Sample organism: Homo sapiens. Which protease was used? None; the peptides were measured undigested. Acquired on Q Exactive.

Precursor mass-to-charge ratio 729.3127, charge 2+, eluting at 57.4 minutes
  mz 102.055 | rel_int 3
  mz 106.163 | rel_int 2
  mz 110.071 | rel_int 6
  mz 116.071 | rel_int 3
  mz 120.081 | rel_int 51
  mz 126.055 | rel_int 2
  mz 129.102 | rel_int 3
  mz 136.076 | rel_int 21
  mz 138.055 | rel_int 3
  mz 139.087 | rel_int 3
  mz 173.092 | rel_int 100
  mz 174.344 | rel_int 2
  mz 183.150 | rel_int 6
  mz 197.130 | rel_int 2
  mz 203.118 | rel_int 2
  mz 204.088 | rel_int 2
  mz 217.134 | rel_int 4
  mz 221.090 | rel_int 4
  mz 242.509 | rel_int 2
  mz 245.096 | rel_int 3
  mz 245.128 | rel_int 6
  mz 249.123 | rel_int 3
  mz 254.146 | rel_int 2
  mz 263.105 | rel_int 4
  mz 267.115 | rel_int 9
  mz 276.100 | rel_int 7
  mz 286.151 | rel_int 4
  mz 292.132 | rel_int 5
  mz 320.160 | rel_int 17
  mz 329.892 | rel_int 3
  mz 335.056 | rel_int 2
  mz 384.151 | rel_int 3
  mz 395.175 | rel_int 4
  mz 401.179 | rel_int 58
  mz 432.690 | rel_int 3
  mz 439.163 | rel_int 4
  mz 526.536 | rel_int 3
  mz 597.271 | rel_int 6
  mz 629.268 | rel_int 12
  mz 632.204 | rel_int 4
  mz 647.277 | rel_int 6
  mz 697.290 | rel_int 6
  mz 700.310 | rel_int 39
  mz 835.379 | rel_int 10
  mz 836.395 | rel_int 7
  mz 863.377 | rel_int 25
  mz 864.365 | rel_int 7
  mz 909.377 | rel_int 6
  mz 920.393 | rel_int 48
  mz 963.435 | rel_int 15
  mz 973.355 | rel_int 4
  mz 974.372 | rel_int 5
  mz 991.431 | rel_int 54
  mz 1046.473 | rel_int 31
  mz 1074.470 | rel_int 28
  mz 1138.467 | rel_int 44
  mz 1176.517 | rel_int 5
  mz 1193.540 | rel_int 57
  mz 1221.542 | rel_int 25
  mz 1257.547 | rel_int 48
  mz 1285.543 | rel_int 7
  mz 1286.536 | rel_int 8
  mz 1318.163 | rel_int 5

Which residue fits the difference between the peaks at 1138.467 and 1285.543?
The difference is 147.076, which corresponds to phenylalanine (F), residue mass 147.068.

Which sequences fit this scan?
REDPMAYGAM(+15.99)FPG
Estimated confidence: 99%

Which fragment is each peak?
E immonium 102.055 | F immonium 120.081 | Y immonium 136.076 | y2 173.092 | internal FP-CO 217.134 | internal YG 221.090 | internal FP 245.128 | internal GAM(+15.99) 276.100 | b2 286.151 | internal AYG 292.132 | y3 320.160 | b3-NH3 384.151 | b3 401.179 | internal YGAM(+15.99) 439.163 | b5 629.268 | b6 700.310 | a7 835.379 | b7 863.377 | b8 920.393 | a9 963.435 | b9 991.431 | b10-CH4SO 1074.470 | b10 1138.467 | b11-CH4SO 1221.542 | a11 1257.547 | b11 1285.543 | b11 13C 1286.536

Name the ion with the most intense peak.
mz=173.092; ion=y2; description=the last 2 residues (PG), charge 1+

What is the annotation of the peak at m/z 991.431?
That's b9 at m/z 991.431, in other words the first 9 residues (REDPMAYGA), charge 1+.